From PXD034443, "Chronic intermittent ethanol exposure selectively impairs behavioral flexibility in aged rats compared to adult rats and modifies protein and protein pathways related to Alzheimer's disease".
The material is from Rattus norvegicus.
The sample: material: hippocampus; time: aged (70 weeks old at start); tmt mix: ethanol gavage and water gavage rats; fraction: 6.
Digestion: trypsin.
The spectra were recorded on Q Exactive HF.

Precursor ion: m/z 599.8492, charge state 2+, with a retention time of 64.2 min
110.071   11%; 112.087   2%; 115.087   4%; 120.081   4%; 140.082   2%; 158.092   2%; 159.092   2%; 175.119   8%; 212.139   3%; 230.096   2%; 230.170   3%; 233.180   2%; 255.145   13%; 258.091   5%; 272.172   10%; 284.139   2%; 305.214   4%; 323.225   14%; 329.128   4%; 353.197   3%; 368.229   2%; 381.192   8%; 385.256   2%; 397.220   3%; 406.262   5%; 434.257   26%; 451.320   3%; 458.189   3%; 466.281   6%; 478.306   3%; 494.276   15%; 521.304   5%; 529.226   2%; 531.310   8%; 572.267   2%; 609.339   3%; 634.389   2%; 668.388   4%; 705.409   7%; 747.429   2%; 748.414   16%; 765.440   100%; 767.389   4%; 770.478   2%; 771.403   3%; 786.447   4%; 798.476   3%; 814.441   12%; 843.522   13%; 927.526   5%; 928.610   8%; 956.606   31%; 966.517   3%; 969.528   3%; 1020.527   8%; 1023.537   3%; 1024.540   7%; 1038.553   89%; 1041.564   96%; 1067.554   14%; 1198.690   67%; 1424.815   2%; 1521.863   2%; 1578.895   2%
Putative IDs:
1. [TMTpro]-EPPWLPR (0.98)
Chemical formula: C51[13C]7H88N12[15N]2O13; Calculated mass: 1197.6831 Da; Precursor mass error: +0.6 ppm; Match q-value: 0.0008; From protein: Voltage-dependent R-type calcium channel subunit alpha-1E (Cacna1e, Q07652); Neutral mass: 1197.684 Da; Stretches of unproven order: P3-W4
Ions assigned: {"y1": 175.119, "y2": 272.172, "y3": 385.256, "y5": 668.388, "y6": 765.440, "b1": 434.257, "b2": 531.310, "b4": 814.441, "b5": 927.526, "y1-NH3": 158.092, "y2-NH3": 255.145, "y3-NH3": 368.229, "y6-NH3": 748.414, "a1": 406.262, "a4": 786.447, "precursor": 1198.690, "int. PPW": 381.192, "int. PWL": 397.220, "int. PPWL": 494.276, "imm. R-NH3": 112.087, "imm. W": 159.092, "tag ion": 305.214}